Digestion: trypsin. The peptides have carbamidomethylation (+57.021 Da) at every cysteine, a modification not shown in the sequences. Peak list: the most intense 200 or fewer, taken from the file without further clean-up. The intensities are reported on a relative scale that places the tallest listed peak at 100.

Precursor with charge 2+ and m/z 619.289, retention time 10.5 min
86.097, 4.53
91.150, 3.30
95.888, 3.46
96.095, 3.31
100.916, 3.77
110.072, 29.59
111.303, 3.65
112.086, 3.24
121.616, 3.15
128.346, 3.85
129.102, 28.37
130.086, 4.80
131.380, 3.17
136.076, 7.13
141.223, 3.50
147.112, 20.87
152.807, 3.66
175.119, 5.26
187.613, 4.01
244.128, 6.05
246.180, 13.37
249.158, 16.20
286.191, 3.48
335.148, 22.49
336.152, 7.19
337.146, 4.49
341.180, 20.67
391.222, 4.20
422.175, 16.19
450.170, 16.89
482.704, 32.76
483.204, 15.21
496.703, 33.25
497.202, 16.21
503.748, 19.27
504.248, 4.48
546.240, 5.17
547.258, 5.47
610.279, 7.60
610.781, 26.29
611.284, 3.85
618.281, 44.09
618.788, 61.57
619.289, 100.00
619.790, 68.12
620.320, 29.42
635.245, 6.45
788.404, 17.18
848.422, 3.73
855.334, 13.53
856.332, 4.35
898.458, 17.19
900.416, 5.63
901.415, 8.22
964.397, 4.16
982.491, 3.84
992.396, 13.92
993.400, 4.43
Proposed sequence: [Gln->pyro-Glu]-QSGGHGQYGHVK
Probability correct: 98%
PTMs: cyclisation to pyroglutamate on the N-terminus
Calculated monoisotopic mass: 1236.5636 Da
Bonds covered: 6 of 11
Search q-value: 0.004
Neutral mass: 1236.563 Da
Marked peaks: 147.112 y1, 246.180 y2, 788.404 y7, 982.491 y9, 450.170 b5, 635.245 b7, 855.334 b9, 992.396 b10, 496.703 b10²⁺, 546.240 b11²⁺, 129.102 y1-H2O, 130.086 y1-NH3, 422.175 a5, 964.397 a10, 610.279 parent-H2O²⁺, 610.781 parent-NH3²⁺, 619.289 parent²⁺, 110.072 imm. H, 136.076 imm. Y, 497.202 b10²⁺ isotope, 611.284 parent-NH3²⁺ isotope, 619.790 parent²⁺ isotope, 856.332 b9 isotope, 993.400 b10 isotope